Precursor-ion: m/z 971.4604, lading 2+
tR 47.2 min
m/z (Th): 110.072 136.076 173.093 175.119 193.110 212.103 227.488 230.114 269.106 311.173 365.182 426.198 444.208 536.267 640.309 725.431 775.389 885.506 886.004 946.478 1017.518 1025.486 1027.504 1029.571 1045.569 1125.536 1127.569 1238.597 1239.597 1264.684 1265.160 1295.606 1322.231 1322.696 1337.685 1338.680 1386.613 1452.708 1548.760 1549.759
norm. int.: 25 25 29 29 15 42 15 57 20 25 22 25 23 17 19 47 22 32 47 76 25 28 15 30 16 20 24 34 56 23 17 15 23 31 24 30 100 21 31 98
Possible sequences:
* TAGYPN[Deamidated]VNVNNFTTSWR (80%)
* TAGYPNVN[Deamidated]VNNFTTSWR (5%)
Organism: Bos taurus
Fragment ions under the best match: y1 = 175.119 | y8 = 1025.486 | y10 = 1238.597 | y11 = 1337.685 | y12 = 1452.708 | y13 = 1549.759 | y13++ = 775.389 | b2 = 173.093 | b3 = 230.114 | b3-H2O = 212.103 | int PN[Deamidated]VN = 426.198 | Y immonium = 136.076 | y11 M+1 = 1338.680

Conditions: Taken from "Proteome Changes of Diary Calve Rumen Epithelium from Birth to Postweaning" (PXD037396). Sampled organism(s): Bos taurus. Recorded for this sample: strain: Holstein; material: rumen epithelium. The protease used was trypsin. Tandem mass spectra were obtained on Q Exactive HF by means of HCD fragmentation.